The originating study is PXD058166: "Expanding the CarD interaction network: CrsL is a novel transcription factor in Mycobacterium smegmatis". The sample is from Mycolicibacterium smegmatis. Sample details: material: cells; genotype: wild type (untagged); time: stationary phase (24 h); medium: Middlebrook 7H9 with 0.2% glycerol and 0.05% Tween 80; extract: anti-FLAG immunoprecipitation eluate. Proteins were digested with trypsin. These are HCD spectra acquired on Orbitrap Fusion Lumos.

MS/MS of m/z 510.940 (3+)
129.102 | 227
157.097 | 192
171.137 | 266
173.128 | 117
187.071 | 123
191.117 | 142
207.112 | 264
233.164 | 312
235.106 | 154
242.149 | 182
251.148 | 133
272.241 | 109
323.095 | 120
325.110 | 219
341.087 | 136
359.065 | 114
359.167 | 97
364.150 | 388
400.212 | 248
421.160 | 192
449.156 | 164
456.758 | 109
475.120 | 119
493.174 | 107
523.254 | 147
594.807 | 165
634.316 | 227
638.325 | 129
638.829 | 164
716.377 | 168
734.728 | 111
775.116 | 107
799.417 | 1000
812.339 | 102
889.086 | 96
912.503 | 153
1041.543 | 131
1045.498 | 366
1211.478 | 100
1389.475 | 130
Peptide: VGVSFELPNHYLR
Estimated probability: 0.99
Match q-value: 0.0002
Residues the ladder does not order: V1-G2, P8-R13
Fragment ions: 799.417 (y6) | 400.212 (y6²⁺) | 912.503 (y7) | 456.758 (y7²⁺) | 1041.543 (y8) | 594.807 (y9²⁺) | 638.325 (y10²⁺) | 157.097 (b2) | 129.102 (a2) | 364.150 (int(SFE)) | 638.829 (y10²⁺+i)